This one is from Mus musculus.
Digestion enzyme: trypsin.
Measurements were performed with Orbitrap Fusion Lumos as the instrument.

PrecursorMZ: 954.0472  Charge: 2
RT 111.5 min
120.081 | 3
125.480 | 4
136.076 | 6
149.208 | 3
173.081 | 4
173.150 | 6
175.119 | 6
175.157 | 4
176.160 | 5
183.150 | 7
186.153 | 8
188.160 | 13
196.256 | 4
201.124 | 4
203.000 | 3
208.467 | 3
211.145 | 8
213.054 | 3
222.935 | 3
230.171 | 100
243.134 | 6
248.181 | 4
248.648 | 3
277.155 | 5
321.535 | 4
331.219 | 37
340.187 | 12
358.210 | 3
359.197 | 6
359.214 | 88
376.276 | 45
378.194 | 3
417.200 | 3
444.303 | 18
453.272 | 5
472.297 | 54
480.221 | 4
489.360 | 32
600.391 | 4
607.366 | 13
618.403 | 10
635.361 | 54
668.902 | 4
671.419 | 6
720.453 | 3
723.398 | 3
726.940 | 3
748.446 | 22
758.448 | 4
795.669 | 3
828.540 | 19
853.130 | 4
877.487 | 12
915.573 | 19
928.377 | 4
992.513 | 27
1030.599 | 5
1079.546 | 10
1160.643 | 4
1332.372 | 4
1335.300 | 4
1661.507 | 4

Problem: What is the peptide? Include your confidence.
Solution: (+229.16)-ELYLEDSPLELK(+229.16) [confident, 99%]

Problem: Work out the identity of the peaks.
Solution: 230.171 = cleaved tag | 359.214 = b1+ | 472.297 = b2+ | 635.361 = b3+ | 376.276 = y1+ | 331.219 = a1+ | 489.360 = y2+ | 992.513 = b6+ | 748.446 = b4+ | 828.540 = y5+ | 915.573 = y6+ | 444.303 = a2+ | 607.366 = a3+ | 340.187 = internal PLE | 877.487 = b5+ | 1079.546 = b7+ | 618.403 = y3+ | 211.145 = internal PL | 183.150 = internal PL-CO | 136.076 = Y immonium | 243.134 = internal LE | 1030.599 = y7+ | 453.272 = internal PLEL | 277.155 = internal LY | 600.391 = y3-H2O+ | 720.453 = a4+

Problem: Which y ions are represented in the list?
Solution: y1, y2, y3, y5, y6 and y7.

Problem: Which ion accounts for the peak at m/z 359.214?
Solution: The peak at m/z 359.214 is the ion b1+, which here means the first residue (E), charge 1+.

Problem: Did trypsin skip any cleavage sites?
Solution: No, none.

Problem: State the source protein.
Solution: Nuclear pore membrane glycoprotein 210 (Nup210, Q9QY81), residues 127 to 138.